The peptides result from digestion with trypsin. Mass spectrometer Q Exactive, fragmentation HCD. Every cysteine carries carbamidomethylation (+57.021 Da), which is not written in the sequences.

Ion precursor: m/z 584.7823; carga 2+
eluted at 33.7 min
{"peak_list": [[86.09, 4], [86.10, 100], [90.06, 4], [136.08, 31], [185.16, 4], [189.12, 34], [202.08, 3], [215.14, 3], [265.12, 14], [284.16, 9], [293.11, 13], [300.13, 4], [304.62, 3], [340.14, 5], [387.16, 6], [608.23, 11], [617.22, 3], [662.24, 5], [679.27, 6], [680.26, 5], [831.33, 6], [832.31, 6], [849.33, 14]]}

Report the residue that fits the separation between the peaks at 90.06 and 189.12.
They sit 99.06 apart, and that matches valine (V) (residue mass 99.07).

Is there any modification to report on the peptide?
No, none to report.

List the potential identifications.
YESNNASTLVA (firm)

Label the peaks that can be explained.
L/I immonium 86.10; y2 189.12; Y immonium 136.08; b8-H2O 849.33; a2 265.12; b2 293.11; b5 608.23; int. SNNA 387.16; b6 679.27; b6-NH3 662.24; y1 90.06; int. NNA 300.13; int. SN 202.08; int. TL 215.14

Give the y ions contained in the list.
y1 and y2.

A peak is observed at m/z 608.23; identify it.
The peak at m/z 608.23 is b5: the first 5 residues (YESNN), charge 1+.

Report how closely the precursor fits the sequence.
The mass error is +7.9 ppm, as the calculated m/z is 584.7777.